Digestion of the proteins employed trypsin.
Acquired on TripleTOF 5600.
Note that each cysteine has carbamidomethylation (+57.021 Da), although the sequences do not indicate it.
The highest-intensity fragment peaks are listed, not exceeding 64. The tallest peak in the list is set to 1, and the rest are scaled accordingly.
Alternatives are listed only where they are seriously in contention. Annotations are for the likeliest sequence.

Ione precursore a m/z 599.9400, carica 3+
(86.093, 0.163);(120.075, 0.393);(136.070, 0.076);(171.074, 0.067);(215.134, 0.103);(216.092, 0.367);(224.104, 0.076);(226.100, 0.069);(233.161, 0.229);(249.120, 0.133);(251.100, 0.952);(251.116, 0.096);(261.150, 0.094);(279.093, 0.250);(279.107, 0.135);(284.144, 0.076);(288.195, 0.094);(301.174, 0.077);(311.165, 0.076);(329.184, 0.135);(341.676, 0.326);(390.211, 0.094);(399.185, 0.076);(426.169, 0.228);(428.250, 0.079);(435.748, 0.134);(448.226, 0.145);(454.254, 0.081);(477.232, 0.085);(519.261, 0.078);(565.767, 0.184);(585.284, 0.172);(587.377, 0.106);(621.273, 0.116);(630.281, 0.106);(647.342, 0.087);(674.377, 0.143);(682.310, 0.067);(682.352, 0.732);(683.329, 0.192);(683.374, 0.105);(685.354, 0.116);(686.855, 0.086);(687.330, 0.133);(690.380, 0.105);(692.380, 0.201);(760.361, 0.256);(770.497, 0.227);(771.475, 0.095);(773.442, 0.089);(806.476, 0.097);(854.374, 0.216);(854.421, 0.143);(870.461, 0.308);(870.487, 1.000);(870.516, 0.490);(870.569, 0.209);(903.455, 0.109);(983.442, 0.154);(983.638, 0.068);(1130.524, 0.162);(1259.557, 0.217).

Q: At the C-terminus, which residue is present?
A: It is arginine (R).

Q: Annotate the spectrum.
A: {"y3 +CLR": 448.23, "y4 +H": 585.28, "y5 +P": 682.35, "y5++": 341.68, "y6++ +D": 399.19, "y8 +EG": 983.44, "y9 +F": 1130.52, "y9++": 565.77, "y10 +E": 1259.56, "y10++": 630.28, "y12++ +FL": 760.36, "b2 +DY": 279.09, "b3 +F": 426.17, "y10-H2O++": 621.27, "a2": 251.10, "immonium L/I": 86.09}

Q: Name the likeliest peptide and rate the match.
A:
* DYFLEFEGDPHCLR [99%]

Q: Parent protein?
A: Guanine nucleotide-binding protein subunit alpha-13 (GNA13, Q14344), residues 307 to 320.

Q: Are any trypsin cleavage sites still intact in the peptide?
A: Zero.

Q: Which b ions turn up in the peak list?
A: b2 and b3.

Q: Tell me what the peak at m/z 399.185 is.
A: The m/z 399.185 peak is y6++, meaning the last 6 residues (DPHCLR), charge 2+.